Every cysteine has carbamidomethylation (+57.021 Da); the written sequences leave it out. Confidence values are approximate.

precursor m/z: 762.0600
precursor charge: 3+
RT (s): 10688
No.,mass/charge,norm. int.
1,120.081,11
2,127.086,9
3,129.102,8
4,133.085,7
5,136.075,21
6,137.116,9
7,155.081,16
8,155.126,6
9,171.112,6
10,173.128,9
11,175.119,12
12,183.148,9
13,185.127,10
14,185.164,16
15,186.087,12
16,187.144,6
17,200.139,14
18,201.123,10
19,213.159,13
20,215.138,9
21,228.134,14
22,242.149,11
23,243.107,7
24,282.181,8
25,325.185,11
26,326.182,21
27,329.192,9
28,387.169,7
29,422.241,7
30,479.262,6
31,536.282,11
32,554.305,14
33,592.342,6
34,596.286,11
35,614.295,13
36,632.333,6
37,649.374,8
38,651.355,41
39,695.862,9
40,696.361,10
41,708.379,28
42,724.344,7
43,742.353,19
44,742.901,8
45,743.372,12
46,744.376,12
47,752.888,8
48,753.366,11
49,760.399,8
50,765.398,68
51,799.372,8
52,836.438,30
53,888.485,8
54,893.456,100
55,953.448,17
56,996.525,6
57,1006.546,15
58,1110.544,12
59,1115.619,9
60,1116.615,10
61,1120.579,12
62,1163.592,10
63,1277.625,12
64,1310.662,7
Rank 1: GPMTGGIQGPGPINIGAGGPPQGPR with an M+1 precursor, highly likely, 90%
Modified residues: none
Explained intensity: 65%
Backbone bonds with an ion: 16 of 24
Protein match: Cleavage stimulation factor subunit 2 tau variant (CSTF2T, Q9H0L4)
Protein's organism: Homo sapiens
Matched peaks:
- 175.119: y1
- 329.192: y3
- 554.305: y5
- 651.355: y6
- 326.182: y6(2+)
- 708.379: y7
- 765.398: y8
- 836.438: y9
- 893.456: y10
- 1006.546: y11
- 1120.579: y12
- 742.901: y16(2+)
- 155.081: b2
- 387.169: b4
- 614.295: b7
- 742.353: b8
- 799.372: b9
- 953.448: b11
- 1163.592: b13
- 1277.625: b14
- 596.286: b7-H2O
- 724.344: b8-H2O
- 127.086: a2
- 171.112: internal GI
- 186.087: internal QG
- 200.139: internal IN-CO
- 228.134: internal IN
- 242.149: internal IQ
- 243.107: internal GAGG
- 325.185: internal PIN
- 479.262: internal PGPIN
- 592.342: internal PGPINI

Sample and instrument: Sample from Homo sapiens. Conditions of this sample: material: cells. Proteolysis: trypsin. For these spectra the fragmentation method was HCD.